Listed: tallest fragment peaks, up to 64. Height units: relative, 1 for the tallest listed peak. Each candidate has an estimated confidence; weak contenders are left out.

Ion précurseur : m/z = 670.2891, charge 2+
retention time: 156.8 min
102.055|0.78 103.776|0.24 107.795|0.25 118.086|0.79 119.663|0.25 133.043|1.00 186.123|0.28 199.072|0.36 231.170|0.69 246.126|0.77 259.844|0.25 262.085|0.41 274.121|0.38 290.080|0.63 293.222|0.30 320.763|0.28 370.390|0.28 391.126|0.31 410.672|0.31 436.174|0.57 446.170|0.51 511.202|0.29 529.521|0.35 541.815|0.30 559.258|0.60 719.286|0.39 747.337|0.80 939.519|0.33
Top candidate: C(cam)IGDLC(cam)TC(cam)ELV
P(correct): 99%
Formula: C53H90N14O20S3
Precursor error: +1.4 ppm
Intensity explained: 57%
Backbone bonds with an ion: 6 of 10
Taxon: Physcomitrium patens
Observed mass: 1338.564 Da
Residues whose order the peaks leave open: C1-I2, G3-D4, T7-E9
Identified fragments: 102.055 is imm E, 118.086 is y(1), 133.043 is a(1), 231.170 is y(2), 246.126 is a(2), 262.085 is internal C(cam)T, 274.121 is b(2), 290.080 is internal C(cam)E, 391.126 is internal TC(cam)E, 446.170 is b(4), 559.258 is b(5), 719.286 is b(6)

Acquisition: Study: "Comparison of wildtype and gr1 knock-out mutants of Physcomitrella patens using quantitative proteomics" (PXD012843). Organism(s): Physcomitrium patens. Sample conditions: material: protonema; treatment: high light; time: 1 h; mixed genotypes: wild type background (plastid roGFP2 sensor line) and gr1 knockout. Cleavage enzyme: trypsin. Instrument used: Q Exactive. Fragmentation used: HCD.